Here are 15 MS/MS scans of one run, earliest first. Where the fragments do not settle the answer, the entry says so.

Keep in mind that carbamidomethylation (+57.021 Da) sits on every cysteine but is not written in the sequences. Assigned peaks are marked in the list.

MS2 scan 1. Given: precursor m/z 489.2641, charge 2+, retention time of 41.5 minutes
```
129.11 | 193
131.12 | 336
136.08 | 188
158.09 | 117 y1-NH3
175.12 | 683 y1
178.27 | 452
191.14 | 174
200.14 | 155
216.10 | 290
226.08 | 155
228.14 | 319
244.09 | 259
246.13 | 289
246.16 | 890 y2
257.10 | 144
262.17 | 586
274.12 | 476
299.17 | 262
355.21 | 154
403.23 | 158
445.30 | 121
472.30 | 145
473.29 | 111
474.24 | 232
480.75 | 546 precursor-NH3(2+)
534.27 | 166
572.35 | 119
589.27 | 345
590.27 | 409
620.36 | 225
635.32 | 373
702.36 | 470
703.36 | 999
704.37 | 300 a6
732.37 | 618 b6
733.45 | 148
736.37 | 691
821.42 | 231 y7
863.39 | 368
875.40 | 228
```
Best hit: RFGEIEAR
P(correct): 55%
Probable co-eluting peptide: NETTMIDR (2+), giving 244.09 b2 | 403.23 y3 | 534.27 y4 | 635.32 y5 | 736.37 y6

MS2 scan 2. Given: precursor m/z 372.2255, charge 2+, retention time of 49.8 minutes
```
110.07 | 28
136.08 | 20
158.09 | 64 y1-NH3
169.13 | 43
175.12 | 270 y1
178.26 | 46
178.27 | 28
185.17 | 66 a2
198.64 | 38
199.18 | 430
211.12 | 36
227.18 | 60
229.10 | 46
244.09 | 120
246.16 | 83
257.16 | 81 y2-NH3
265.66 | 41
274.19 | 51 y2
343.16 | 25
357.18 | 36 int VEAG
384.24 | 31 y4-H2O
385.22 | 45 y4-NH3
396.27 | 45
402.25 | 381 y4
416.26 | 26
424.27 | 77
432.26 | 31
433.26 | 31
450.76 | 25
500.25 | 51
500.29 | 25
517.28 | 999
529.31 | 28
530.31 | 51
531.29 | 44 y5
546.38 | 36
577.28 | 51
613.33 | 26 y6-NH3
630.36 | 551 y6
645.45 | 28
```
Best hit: LVEAGVR
P(correct): 85%

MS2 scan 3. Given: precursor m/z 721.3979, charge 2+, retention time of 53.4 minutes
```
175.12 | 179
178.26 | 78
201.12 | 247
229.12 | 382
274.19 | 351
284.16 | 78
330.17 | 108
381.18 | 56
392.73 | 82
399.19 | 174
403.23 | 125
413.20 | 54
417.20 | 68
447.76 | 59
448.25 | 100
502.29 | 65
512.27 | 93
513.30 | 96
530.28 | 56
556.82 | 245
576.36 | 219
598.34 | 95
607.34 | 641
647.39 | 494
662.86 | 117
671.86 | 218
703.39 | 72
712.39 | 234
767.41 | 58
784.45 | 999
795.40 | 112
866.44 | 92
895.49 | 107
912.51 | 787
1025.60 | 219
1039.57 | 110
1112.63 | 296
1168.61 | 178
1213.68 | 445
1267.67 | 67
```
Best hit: unassigned

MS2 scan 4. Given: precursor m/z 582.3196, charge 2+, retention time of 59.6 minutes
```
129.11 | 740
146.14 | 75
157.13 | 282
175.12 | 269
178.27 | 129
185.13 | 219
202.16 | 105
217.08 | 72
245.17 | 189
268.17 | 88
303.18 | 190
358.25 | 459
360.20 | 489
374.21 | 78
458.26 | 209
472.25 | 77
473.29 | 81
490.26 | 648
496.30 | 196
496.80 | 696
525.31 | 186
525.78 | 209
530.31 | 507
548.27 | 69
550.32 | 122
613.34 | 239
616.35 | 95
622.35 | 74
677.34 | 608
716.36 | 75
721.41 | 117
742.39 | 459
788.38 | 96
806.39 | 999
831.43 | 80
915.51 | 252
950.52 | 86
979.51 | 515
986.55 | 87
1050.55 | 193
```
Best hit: no peptide assigned

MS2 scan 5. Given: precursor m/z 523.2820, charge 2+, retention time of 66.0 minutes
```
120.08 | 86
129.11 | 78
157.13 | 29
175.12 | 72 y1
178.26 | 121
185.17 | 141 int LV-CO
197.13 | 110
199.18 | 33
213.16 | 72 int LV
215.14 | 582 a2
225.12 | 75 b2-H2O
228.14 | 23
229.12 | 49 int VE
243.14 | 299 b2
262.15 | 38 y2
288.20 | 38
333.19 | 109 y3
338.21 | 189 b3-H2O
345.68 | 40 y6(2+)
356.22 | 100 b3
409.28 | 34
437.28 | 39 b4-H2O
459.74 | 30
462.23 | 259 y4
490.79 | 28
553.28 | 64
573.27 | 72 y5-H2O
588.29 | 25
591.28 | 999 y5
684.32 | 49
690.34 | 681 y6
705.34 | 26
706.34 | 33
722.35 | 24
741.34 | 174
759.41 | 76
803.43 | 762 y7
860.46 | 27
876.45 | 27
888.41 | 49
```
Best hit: EILVEEASR
P(correct): 99%

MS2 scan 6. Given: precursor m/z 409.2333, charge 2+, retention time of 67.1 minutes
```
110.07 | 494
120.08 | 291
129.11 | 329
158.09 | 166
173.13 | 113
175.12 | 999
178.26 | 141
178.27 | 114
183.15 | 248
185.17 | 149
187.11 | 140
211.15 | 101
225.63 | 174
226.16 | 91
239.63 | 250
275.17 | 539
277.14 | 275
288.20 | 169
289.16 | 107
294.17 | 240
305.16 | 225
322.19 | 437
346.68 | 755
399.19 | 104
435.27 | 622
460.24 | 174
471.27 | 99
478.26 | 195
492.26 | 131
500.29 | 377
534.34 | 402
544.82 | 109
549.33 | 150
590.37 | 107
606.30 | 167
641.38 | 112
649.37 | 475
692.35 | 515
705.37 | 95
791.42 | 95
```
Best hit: no reliable match

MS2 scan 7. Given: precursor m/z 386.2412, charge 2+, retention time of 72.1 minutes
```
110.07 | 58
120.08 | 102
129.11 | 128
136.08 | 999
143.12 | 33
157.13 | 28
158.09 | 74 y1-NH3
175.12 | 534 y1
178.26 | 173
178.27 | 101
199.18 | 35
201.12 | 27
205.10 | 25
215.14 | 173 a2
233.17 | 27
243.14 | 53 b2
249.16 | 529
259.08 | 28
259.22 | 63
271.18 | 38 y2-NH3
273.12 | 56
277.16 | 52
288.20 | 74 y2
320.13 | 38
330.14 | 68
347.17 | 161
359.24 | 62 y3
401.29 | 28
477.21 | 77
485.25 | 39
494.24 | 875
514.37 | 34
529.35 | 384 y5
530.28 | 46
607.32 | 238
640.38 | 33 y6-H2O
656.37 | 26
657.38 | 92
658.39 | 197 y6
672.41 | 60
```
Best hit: LEGIAIR
P(correct): 85%

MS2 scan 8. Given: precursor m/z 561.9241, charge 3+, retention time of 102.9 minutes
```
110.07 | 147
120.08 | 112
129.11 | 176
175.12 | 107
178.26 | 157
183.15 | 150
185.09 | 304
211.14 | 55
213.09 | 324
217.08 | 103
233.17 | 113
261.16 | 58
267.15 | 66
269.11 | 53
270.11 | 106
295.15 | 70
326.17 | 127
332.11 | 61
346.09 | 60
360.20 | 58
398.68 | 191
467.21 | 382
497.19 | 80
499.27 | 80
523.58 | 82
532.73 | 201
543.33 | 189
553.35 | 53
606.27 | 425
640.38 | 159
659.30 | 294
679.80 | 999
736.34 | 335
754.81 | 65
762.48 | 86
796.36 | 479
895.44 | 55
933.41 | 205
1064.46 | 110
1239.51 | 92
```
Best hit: not identified

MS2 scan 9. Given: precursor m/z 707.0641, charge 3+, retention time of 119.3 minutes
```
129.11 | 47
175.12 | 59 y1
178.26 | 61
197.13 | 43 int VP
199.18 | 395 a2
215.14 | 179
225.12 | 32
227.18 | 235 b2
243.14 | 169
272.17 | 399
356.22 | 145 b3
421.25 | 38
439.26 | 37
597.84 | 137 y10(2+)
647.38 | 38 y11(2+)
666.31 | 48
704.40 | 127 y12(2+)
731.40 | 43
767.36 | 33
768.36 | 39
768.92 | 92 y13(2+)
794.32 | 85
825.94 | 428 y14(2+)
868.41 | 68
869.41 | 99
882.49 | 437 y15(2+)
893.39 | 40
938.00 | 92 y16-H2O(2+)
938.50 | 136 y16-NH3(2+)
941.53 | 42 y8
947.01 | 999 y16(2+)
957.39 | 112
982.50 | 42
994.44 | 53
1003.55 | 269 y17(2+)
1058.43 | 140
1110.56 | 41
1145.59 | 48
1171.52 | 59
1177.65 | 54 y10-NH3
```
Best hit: ILEINENVPRPLPQPAYR
P(correct): 99%
Probable co-eluting peptide: ELLTYM(ox)MEDPR (2+), giving 243.14 b2 | 272.17 y2 | 767.36 b6 | 794.32 y6 | 957.39 y7 | 1058.43 y8 | 1171.52 y9

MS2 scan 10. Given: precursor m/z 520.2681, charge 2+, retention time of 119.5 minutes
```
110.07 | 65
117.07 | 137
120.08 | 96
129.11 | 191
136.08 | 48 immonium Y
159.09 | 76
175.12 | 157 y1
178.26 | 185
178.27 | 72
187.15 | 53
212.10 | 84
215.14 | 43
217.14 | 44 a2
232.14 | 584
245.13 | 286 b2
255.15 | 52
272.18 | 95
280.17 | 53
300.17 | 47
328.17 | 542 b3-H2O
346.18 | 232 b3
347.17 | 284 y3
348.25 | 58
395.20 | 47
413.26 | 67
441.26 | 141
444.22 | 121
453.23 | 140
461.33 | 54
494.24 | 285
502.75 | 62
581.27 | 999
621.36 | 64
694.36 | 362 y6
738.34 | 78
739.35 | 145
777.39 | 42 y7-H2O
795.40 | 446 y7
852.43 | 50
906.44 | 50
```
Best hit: MITALYGDR
P(correct): 45%
Not ruled out: MITLAYGDR (confidence 20%)
These differ by one swap of neighbours.

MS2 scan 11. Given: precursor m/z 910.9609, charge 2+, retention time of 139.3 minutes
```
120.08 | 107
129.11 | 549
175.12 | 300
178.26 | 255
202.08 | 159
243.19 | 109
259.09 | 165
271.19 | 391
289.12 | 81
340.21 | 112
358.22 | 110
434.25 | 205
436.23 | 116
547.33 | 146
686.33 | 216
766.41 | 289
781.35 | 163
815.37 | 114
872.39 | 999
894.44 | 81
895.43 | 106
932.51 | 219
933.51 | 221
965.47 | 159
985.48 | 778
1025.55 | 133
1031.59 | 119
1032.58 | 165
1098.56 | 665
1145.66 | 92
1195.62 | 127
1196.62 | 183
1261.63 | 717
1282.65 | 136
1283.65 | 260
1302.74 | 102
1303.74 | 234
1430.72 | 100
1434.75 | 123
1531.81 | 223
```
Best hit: not identified

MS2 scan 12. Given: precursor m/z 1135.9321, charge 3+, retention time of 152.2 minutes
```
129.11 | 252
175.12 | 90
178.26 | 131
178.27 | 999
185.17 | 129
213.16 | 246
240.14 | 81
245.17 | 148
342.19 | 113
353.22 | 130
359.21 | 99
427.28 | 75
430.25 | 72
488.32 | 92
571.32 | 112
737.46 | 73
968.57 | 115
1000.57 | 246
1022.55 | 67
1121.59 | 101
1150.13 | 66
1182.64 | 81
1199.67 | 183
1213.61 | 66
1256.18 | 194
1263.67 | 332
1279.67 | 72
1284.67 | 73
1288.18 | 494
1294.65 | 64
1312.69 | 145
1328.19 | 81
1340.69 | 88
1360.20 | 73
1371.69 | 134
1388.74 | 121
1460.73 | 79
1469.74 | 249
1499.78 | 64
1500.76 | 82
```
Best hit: no confident match

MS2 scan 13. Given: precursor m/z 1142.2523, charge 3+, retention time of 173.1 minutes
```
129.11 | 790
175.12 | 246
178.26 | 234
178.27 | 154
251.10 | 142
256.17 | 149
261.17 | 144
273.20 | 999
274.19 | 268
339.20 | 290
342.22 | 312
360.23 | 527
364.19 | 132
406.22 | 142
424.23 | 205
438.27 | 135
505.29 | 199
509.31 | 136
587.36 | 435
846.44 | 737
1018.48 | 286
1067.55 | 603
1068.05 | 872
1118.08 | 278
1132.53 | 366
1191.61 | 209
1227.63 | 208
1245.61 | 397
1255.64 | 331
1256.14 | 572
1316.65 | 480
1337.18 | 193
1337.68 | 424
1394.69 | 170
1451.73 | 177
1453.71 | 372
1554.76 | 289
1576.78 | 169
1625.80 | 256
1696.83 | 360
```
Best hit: no reliable match

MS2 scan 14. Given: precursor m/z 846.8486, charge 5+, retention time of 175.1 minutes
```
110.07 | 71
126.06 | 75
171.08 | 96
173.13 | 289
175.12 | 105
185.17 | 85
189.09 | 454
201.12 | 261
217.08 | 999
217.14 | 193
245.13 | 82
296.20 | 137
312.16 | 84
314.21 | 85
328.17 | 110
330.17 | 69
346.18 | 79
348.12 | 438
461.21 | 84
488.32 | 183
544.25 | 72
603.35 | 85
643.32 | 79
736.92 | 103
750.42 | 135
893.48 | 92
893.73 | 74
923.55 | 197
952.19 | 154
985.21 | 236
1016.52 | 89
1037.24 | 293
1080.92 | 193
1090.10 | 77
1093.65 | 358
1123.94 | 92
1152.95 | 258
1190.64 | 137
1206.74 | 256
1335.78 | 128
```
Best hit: unidentified

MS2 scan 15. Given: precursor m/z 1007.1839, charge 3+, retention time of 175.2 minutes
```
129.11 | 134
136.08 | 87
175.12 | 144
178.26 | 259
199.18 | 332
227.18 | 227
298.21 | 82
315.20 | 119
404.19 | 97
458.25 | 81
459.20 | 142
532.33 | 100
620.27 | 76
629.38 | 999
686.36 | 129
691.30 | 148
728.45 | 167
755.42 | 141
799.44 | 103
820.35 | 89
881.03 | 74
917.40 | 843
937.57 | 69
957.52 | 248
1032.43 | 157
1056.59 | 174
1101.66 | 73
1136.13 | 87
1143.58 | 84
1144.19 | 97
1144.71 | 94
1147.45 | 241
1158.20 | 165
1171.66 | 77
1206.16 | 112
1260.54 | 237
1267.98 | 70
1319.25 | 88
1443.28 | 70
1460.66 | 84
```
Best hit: unidentified

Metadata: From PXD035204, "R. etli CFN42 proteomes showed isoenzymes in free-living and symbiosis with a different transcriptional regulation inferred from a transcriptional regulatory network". The sample comes from Rhizobium etli CFN 42. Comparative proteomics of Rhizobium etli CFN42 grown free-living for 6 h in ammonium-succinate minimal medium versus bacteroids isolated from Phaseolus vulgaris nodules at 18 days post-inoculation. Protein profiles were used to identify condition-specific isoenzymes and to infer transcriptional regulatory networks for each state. Recorded for this sample: strain: CFN42; material: bacteroids from root nodules; setting: symbiosis with Phaseolus vulgaris; time: 18 days post-inoculation. Proteins were proteolysed with trypsin. Precursors were fragmented using HCD; instrument: LTQ.